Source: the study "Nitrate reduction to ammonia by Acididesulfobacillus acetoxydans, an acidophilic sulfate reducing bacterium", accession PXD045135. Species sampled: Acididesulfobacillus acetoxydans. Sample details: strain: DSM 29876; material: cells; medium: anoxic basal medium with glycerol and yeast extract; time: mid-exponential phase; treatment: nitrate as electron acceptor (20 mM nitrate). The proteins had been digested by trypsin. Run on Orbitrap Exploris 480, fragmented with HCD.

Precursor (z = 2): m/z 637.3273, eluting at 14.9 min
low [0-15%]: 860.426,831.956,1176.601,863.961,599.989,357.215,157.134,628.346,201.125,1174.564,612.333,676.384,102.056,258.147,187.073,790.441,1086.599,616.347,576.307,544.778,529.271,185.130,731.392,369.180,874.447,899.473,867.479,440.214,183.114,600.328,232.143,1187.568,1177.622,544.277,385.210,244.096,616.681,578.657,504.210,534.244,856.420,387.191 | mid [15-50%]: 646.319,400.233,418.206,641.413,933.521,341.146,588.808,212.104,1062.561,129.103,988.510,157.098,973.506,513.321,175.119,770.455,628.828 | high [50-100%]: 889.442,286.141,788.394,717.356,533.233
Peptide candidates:
#1 VGEVTAALN[Deamidated]GEGR - confident, 99%
PTMs: deamidation on N9; Bonds covered: 10 of 12; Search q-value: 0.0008; Source protein: Phosphoglucosamine mutase (glmM, A0A8S0WEQ4); Position in protein: 393-405; Order not fixed by the main ion series: V1-G2, G10-E11
Labelled peaks: 175.119 = y1 | 232.143 = y2 | 418.206 = y4 | 533.233 = y5 | 646.319 = y6 | 717.356 = y7 | 788.394 = y8 | 889.442 = y9 | 988.510 = y10 | 157.098 = b2 | 286.141 = b3 | 385.210 = b4 | 129.103 = a2 | 258.147 = a3 | 357.215 = a4 | 157.134 = internal AL-CO | 183.114 = internal VT-H2O | 185.130 = internal AL | 187.073 = internal GE | 201.125 = internal VT | 244.096 = internal GEG | 387.191 = internal GEVT | 102.056 = imm E